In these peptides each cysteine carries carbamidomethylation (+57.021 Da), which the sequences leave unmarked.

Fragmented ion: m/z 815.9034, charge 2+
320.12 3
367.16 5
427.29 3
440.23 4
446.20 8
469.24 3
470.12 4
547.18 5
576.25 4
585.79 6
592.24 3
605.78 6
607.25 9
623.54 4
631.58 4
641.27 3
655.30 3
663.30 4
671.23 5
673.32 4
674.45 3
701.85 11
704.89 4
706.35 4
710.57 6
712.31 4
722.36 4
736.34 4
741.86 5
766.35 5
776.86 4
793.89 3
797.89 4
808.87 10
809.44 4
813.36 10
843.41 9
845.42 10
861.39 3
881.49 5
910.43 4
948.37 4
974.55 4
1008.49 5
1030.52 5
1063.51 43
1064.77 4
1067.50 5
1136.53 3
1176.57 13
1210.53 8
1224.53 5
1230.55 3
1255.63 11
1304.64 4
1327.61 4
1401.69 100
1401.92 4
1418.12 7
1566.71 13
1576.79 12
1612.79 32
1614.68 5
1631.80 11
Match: QTPGAIGYIEYGYAK (confidence 90%)
PTMs: none; Formula: C76H111N17O23; Error: -7.1 ppm; Intensity explained: 36%; Backbone bonds with an ion: 5 of 14; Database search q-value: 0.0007
Annotation: b4-NH3+ = 367.16 | y6-H2O+ = 712.31 | y7+ = 843.41 | b10+ = 1030.52 | y9+ = 1063.51 | b11-NH3+ = 1176.57 | y12+ = 1304.64 | y13+ = 1401.69

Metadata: The protein sample was treated with trypsin for digestion. Analysis was carried out on timsTOF Pro.